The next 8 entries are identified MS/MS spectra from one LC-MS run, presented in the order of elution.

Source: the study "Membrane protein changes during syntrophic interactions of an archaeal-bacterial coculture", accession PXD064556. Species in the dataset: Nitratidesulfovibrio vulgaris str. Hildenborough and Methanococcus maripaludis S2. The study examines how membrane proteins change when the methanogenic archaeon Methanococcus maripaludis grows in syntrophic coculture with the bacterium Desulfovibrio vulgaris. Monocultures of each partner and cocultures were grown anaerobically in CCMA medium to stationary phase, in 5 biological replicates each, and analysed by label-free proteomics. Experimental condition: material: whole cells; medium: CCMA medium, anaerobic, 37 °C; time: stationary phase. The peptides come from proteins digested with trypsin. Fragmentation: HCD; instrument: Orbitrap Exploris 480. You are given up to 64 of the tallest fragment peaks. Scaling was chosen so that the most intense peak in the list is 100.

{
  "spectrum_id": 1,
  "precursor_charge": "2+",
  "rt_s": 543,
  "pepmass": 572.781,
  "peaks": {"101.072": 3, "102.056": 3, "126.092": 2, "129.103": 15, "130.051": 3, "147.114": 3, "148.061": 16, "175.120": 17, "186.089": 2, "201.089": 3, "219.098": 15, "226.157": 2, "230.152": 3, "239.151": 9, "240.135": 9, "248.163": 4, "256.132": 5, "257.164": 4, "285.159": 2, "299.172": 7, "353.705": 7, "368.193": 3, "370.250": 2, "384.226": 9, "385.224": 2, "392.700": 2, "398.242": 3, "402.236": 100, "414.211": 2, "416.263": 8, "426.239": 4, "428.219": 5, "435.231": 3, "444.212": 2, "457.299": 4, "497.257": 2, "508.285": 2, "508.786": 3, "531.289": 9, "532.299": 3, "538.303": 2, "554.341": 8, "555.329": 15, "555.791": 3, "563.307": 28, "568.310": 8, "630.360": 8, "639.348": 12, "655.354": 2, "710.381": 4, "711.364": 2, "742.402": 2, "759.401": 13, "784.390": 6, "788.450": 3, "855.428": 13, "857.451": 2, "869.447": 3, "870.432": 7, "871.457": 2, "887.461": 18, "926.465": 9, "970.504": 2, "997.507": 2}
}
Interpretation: ASEPKAAEAAAE
Probability: 0.90
Alternatives: none close
Elemental formula: C47H77N13O20
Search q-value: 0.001
Taxon: Nitratidesulfovibrio vulgaris
Precursor neutral mass: 1143.547 Da
Order not fixed by the main ion series: A1-E3, P4-A7
Annotated peaks: {"102.06": "imm. E", "130.05": "y1-H2O", "148.06": "y1", "201.09": "y2-H2O", "219.10": "y2", "392.70": "b8 2+", "428.22": "b9 2+", "655.35": "b7", "784.39": "b8", "855.43": "b9", "857.45": "y9", "926.47": "b10", "997.51": "b11"}
Likely also present: QKQEVDIQR (2+, m/z 572.31): y1 175.12, b2 257.16, b3 385.22, y3 416.26, y5 630.36, y6 759.40, y7 887.46

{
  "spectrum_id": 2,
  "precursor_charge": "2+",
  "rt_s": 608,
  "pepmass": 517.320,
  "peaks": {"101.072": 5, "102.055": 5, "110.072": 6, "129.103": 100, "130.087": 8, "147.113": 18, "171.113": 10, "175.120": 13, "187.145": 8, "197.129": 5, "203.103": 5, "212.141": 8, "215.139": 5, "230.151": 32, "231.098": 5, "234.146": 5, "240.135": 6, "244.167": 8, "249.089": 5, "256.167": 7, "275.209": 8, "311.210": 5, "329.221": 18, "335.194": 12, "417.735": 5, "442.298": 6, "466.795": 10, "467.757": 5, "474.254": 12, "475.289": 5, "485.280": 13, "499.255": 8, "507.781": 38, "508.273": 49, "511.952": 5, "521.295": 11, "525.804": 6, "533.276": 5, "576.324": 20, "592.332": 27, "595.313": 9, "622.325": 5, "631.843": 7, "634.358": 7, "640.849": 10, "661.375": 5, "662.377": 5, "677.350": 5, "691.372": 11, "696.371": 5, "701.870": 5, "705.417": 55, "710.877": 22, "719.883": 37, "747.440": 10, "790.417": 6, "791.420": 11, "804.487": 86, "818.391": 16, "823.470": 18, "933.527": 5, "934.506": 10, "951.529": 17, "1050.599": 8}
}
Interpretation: TKVLASVTSK
Probability: 0.99
Alternatives: none close
Elemental formula: C45H84N12O15
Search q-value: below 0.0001
Taxon: Nitratidesulfovibrio vulgaris
Precursor neutral mass: 1032.625 Da
Order not fixed by the main ion series: S6-V7
Annotated peaks: {"129.10": "y1-H2O", "130.09": "y1-NH3", "147.11": "y1", "212.14": "b2-H2O", "230.15": "b2", "234.15": "y2", "311.21": "b3-H2O", "329.22": "b3", "335.19": "y3", "466.80": "y9 2+", "521.30": "y5", "592.33": "y6", "705.42": "y7", "804.49": "y8"}
Likely also present: LGTETVQGYKAEKK (3+, m/z 517.96): b2 171.11, y2 275.21, y4 475.29, y7 823.47, y8 951.53, y9 1050.60

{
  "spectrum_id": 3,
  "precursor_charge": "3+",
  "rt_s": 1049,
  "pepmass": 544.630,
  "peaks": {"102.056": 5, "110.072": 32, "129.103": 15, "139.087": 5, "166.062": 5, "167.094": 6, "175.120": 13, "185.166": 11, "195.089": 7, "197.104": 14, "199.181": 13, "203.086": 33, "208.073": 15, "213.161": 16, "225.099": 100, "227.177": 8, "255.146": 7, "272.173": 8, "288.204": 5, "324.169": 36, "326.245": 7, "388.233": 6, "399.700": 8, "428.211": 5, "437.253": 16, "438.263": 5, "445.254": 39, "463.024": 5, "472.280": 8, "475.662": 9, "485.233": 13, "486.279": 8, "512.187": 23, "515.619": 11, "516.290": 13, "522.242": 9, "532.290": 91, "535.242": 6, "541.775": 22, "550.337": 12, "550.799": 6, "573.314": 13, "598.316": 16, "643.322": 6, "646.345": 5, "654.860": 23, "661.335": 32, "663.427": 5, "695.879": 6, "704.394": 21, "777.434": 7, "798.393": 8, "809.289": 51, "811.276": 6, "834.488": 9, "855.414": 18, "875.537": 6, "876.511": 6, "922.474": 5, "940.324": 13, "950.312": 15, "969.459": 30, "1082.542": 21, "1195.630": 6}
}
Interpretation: SHVLIINGHEPYPR
Probability: 0.99
Alternatives: none close
Elemental formula: C74H114N22O20
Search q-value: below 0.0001
Taxon: Nitratidesulfovibrio vulgaris
Precursor neutral mass: 1630.868 Da
Order not fixed by the main ion series: P11-Y12
Annotated peaks: {"102.06": "imm. E", "110.07": "imm. H", "167.09": "int(GH-CO)", "175.12": "y1", "185.17": "int(VL-CO)", "195.09": "int(GH)", "197.10": "a2", "199.18": "int(LI-CO)", "213.16": "int(VL)", "225.10": "b2", "227.18": "int(LI)", "255.15": "y2-NH3", "272.17": "y2", "324.17": "b3", "326.25": "int(VLI)", "399.70": "y6 2+", "428.21": "y7 2+", "437.25": "b4", "485.23": "y8 2+", "486.28": "b9 2+", "515.62": "y13 3+", "532.29": "y4", "541.78": "y9 2+", "550.34": "b5", "550.80": "b10 2+", "598.32": "y10 2+", "643.32": "y5-H2O", "646.35": "y11-NH3 2+", "654.86": "y11 2+", "661.34": "y5", "663.43": "b6", "695.88": "y12-NH3 2+", "704.39": "y12 2+", "798.39": "y6", "834.49": "b8", "855.41": "y7", "969.46": "y8", "1082.54": "y9", "1195.63": "y10"}

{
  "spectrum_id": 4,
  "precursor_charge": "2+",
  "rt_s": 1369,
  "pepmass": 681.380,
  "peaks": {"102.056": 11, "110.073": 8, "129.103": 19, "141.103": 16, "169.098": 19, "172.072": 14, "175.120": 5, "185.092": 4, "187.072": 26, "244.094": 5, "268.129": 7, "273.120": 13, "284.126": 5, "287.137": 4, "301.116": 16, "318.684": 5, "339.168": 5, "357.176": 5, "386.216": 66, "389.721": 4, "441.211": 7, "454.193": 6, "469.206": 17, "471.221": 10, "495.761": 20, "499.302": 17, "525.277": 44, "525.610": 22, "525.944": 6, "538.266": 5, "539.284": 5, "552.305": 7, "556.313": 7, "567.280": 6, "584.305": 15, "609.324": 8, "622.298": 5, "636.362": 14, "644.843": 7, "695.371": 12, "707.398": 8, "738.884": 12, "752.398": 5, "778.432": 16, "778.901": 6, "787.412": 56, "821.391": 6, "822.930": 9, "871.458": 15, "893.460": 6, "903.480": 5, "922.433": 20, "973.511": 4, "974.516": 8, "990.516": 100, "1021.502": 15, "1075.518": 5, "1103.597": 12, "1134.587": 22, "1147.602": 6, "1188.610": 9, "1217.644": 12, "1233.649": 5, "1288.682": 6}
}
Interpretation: KVIVTTVEDAMR
Probability: 0.90
Alternatives: none close
Elemental formula: C58H104N16O19S
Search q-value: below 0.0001
Taxon: Methanococcus maripaludis
Precursor neutral mass: 1360.745 Da
Order not fixed by the main ion series: T6-M11
Annotated peaks: {"102.06": "imm. E", "175.12": "y1", "821.39": "y7", "922.43": "y8", "1021.50": "y9", "1134.59": "y10", "1233.65": "y11"}
Likely also present: GGGEPAPSTANLPDAAHLPGGR (3+, m/z 681.34): b3 172.07, b4 301.12, y4 386.22, b6 469.21, y5 499.30, y6 636.36, y7 707.40, y8 778.43, y9 893.46, y10 990.52, y11 1103.60, y12 1217.64, y13 1288.68

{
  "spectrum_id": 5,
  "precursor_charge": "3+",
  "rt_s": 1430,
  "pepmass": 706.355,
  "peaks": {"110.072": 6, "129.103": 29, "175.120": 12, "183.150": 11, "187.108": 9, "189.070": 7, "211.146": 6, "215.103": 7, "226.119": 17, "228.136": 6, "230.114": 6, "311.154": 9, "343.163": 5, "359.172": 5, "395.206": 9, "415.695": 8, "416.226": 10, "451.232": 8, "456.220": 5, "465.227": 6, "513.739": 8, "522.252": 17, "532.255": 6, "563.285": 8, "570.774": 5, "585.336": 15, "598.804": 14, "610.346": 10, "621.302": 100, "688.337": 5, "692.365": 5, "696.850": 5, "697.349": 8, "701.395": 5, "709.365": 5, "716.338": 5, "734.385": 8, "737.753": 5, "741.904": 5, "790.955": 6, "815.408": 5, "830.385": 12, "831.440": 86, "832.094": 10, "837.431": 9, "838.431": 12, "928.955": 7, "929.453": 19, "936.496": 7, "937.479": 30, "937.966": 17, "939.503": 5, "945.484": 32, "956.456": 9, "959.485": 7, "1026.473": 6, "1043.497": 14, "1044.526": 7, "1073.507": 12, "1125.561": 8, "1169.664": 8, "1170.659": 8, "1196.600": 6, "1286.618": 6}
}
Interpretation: GSVPFNKNDNVNPLPEGYR
Probability: 0.99
Alternatives: none close
Elemental formula: C93H141N27O30
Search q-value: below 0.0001
Taxon: Nitratidesulfovibrio vulgaris
Precursor neutral mass: 2116.043 Da
Order not fixed by the main ion series: G1-F5, N6-N10, P15-E16, G17-Y18
Annotated peaks: {"175.12": "y1", "183.15": "int(PL-CO)", "187.11": "int(SV)", "211.15": "int(PL)", "226.12": "b3-H2O", "311.15": "y5 2+", "359.17": "int(PFN)", "395.21": "y3", "416.23": "y7 2+", "621.30": "y5", "716.34": "int(PFNKND)", "734.39": "y6", "815.41": "y14 2+", "831.44": "y7", "928.96": "y16-NH3 2+", "945.48": "y8", "1073.51": "b10", "1286.62": "b12"}

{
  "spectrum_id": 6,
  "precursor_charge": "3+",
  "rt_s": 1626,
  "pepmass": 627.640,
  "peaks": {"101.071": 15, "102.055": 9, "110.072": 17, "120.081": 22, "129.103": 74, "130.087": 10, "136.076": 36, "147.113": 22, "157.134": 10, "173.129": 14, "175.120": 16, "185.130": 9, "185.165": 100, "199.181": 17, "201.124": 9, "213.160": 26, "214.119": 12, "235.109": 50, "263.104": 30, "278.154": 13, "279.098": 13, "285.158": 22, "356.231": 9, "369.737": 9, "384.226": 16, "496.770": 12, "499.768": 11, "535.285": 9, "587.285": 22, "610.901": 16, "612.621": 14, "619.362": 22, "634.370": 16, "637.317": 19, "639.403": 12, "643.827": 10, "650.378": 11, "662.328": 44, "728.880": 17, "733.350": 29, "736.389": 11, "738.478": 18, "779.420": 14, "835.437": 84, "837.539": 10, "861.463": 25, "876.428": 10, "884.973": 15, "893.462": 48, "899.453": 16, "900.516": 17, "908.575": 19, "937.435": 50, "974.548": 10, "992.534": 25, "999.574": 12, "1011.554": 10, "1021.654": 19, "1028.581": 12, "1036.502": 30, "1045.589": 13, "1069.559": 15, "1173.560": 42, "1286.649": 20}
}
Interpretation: YDIEQYGIYVHNNPR
Probability: 0.90
Alternatives: none close
Elemental formula: C85H121N23O26
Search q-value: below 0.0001
Taxon: Methanococcus maripaludis
Precursor neutral mass: 1879.898 Da
Order not fixed by the main ion series: Y1-D2, I3-Y6, G7-I8, H11-P14
Annotated peaks: {"101.07": "imm. Q", "102.06": "imm. E", "110.07": "imm. H", "136.08": "imm. Y", "175.12": "y1", "279.10": "b2", "535.29": "y9 2+", "637.32": "y5", "736.39": "y6", "899.45": "y7", "1069.56": "y9"}
Likely also present: LVGGVAVIHVGAATETEMK (3+, m/z 628.01): y1 147.11, b2 213.16, y2 278.15, y9 937.44, y10 1036.50, y11 1173.56, y12 1286.65

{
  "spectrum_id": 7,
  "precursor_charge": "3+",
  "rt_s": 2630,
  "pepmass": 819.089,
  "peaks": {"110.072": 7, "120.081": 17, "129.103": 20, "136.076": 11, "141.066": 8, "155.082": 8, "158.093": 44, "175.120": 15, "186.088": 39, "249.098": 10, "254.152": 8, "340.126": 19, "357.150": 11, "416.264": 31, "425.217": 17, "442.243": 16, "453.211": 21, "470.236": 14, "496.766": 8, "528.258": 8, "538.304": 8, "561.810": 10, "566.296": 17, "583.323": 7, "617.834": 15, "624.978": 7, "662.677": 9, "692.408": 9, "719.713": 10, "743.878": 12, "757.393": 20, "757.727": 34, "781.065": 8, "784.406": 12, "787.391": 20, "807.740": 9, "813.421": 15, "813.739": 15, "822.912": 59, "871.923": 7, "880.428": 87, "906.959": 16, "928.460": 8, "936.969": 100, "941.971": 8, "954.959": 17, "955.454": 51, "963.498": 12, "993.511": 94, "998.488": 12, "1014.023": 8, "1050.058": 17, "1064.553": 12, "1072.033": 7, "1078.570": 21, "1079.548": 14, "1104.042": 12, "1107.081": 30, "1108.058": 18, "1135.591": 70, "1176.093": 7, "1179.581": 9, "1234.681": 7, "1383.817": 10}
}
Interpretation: NAGGGLLLDASHDLEAAYRDLGAR
Probability: 0.99
Alternatives: none close
Elemental formula: C104H167N33O36
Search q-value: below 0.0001
Taxon: Nitratidesulfovibrio vulgaris
Precursor neutral mass: 2454.245 Da
Order not fixed by the main ion series: N1-A2, H12-D13, L14-E15, A16-D20, L21-A23
Annotated peaks: {"110.07": "imm. H", "136.08": "imm. Y", "158.09": "a2", "175.12": "y1", "186.09": "b2", "340.13": "b5-NH3", "357.15": "b5", "416.26": "y4", "442.24": "a6", "453.21": "b6-NH3", "470.24": "b6", "496.77": "y9 2+", "566.30": "b7-NH3", "583.32": "b7", "617.83": "y11 2+", "743.88": "y13 2+", "757.39": "y22 3+", "757.73": "y22 3+ 13C", "787.39": "y14 2+", "822.91": "y15 2+", "880.43": "y16 2+", "928.46": "y17-NH3 2+", "936.97": "y17 2+", "993.51": "y18 2+", "1050.06": "y19 2+", "1078.57": "y20 2+", "1107.08": "y21 2+", "1135.59": "y22 2+"}

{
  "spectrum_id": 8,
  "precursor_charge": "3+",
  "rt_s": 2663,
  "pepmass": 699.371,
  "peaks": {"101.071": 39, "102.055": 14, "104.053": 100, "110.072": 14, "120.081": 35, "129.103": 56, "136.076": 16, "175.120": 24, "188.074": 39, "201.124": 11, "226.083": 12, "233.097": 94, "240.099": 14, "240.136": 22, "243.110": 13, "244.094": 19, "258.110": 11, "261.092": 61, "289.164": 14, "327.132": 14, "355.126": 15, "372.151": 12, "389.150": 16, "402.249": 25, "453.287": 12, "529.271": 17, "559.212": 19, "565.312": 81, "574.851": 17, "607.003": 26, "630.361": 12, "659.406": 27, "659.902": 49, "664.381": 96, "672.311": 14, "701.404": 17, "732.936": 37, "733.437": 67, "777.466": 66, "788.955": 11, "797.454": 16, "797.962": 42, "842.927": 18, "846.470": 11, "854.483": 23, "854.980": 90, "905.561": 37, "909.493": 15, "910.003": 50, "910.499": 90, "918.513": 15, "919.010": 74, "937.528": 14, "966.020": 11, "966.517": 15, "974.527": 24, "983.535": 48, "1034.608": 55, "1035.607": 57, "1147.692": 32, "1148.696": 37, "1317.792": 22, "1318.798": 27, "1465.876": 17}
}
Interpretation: MEQNEFGLIEKIVYLNR
Probability: 0.99
Alternatives: none close
Elemental formula: C94H150N24O28S
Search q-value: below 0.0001
Taxon: Nitratidesulfovibrio vulgaris
Precursor neutral mass: 2095.091 Da
Order not fixed by the main ion series: M1-E2, G7-L8
Annotated peaks: {"101.07": "imm. Q", "102.06": "imm. E", "104.05": "imm. M", "120.08": "imm. F", "136.08": "imm. Y", "175.12": "y1", "226.08": "int(NE-H2O)", "233.10": "a2", "240.10": "int(EQ-H2O)", "243.11": "int(QN)", "244.09": "int(NE)", "258.11": "int(EQ)", "261.09": "b2", "289.16": "y2", "372.15": "int(EQN)", "389.15": "b3", "402.25": "y3", "453.29": "y7 2+", "565.31": "y4", "659.41": "y11 2+", "664.38": "y5", "732.94": "y12 2+", "777.47": "y6", "788.96": "y13-NH3 2+", "797.45": "y13 2+", "854.48": "y14 2+", "905.56": "y7", "909.49": "y15-H2O 2+", "910.00": "y15-NH3 2+", "910.50": "y15-NH3 2+ 13C", "918.51": "y15 2+", "974.53": "y16-NH3 2+", "1034.61": "y8", "1035.61": "y8 13C", "1147.69": "y9", "1148.70": "y9 13C", "1317.79": "y11", "1318.80": "y11 13C"}